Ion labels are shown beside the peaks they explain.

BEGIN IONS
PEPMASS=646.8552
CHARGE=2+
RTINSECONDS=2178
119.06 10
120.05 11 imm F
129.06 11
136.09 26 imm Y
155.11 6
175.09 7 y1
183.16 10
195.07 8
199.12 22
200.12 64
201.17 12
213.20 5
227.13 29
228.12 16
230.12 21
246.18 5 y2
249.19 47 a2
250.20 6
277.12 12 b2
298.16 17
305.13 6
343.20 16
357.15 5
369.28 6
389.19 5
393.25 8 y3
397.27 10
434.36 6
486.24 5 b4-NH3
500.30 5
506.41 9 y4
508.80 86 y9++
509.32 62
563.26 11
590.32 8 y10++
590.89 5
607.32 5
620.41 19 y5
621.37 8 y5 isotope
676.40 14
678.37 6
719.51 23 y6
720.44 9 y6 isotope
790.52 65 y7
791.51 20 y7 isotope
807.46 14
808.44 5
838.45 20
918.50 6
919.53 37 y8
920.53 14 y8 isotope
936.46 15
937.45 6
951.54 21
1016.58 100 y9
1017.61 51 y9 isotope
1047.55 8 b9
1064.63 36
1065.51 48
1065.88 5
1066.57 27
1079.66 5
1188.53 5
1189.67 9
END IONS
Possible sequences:
- IYPEAVNLFAR [secure]
PTMs: none
Elemental formula: C61H93N15O16
Precursor error: +2.6 ppm
Explained intensity: 48%
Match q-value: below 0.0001
From protein: phosphoribosylglycinamide formyltransferase 1 (Nmar_1114, A9A4N2)
Taxon: Nitrosopumilus maritimus
Order not shown by the fragments: none

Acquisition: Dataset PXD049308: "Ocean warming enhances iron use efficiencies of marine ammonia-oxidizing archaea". The sample is from Nitrosopumilus maritimus SCM1. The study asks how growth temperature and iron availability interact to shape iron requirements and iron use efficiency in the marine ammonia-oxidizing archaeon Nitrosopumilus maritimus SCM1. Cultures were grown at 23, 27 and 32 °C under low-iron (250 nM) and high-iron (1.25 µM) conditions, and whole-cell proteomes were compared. Sample details: strain: SCM1; material: whole cells; medium: trace metal clean medium with 1 mM ammonia. The protease used was trypsin. Measurements were performed with Orbitrap Fusion as the instrument. Low-resolution MS/MS; allow 0.5 m/z on fragment masses.